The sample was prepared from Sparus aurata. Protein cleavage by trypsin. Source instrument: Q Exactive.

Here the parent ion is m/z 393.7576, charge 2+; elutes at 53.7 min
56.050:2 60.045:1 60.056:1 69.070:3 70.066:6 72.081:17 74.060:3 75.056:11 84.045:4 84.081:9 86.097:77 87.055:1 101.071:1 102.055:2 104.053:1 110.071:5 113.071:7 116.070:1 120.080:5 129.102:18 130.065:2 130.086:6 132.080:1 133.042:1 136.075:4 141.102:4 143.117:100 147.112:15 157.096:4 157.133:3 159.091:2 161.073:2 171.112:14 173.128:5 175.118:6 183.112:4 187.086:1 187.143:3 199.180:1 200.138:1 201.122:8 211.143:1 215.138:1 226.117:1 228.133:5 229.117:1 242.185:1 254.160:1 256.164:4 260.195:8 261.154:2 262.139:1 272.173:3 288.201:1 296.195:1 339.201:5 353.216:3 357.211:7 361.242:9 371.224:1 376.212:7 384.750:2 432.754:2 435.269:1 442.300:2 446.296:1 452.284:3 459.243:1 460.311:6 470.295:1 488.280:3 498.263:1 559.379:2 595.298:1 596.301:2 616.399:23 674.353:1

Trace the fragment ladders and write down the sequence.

The precursor ion at m/z 393.7576 carries charge 2+, so its neutral mass is 785.501 Da.

y-ion ladder, read starting at the C-terminus, from H2O plus a proton (19.018):
y1 147.112: +128.094 = K
y2 260.195: +113.083 = L/I
y3 361.242: +101.047 = T
y4 460.311: +99.069 = V
y5 559.379: +99.068 = V
y6 616.399: +57.020 = G
From the final y ion to the full peptide (MH+): 170.11 = possibly A + V, or G + L/I (order not shown)

From a start of one proton (1.007), the b ions read from the N-terminal end:
b2 171.112: +170.105 = possibly A + V, or G + L/I (order not shown)
b3 228.133: +57.021 = G

Result: <170.105>GVVTLK, incomplete where a mass is shown. Mass does not tell L from I, so L stands for either.

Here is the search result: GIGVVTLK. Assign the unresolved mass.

170.105 Da is GI, whose residues add up to 170.106.
The whole peptide comes to 785.501 Da, against 785.501 measured.

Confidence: very strong, 99%
Fragment ions:
- 72.081: imm V
- 74.060: imm T
- 84.081: imm K-NH3
- 86.097: imm L/I
- 129.102: y(1)-H2O
- 130.086: y(1)-NH3
- 143.117: a(2)
- 147.112: y(1)
- 157.096: int GV
- 171.112: b(2)
- 173.128: int VT-CO
- 183.112: int VT-H2O
- 187.143: int TL-CO
- 200.138: a(3)
- 201.122: int VT
- 215.138: int TL
- 228.133: b(3)
- 242.185: y(2)-H2O
- 256.164: int GVV
- 260.195: y(2)
- 357.211: int GVVT
- 361.242: y(3)
- 384.750: precursor-H2O²⁺
- 442.300: y(4)-H2O
- 460.311: y(4)
- 559.379: y(5)
- 616.399: y(6)